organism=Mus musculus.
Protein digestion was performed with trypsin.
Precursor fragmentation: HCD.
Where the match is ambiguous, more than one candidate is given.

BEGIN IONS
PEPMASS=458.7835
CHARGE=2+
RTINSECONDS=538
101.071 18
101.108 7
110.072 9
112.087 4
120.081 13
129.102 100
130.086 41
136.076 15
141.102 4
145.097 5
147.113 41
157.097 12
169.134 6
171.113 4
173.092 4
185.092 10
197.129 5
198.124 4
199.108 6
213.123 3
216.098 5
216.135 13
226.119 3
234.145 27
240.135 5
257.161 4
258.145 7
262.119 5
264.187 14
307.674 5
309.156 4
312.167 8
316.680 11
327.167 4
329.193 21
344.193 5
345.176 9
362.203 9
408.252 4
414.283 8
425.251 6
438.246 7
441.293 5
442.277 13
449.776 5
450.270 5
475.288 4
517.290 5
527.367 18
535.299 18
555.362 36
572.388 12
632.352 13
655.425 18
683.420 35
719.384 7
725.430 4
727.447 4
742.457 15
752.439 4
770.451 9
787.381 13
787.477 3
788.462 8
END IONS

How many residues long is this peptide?
It contains 8 residues.

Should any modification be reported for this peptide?
None to report.

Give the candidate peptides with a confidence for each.
ATRILQSK
Probability correct: 99%

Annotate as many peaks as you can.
[(101.071, "imm. Q"), (101.108, "imm. K"), (112.087, "imm. R-NH3"), (129.102, "y1-H2O"), (130.086, "y1-NH3"), (145.097, "a2"), (147.113, "y1"), (173.092, "b2"), (216.098, "internal QS"), (216.135, "y2-H2O"), (234.145, "y2"), (312.167, "b3-NH3"), (329.193, "b3"), (344.193, "y3-H2O"), (345.176, "y3-NH3"), (362.203, "y3"), (414.283, "a4"), (425.251, "b4-NH3"), (442.277, "b4"), (449.776, "parent-H2O++"), (450.270, "parent-NH3++"), (475.288, "y4"), (527.367, "a5"), (555.362, "b5"), (655.425, "a6"), (683.420, "b6"), (727.447, "y6-NH3"), (742.457, "a7"), (752.439, "b7-H2O"), (770.451, "b7")]

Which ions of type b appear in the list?
b2, b3, b4, b5, b6 and b7.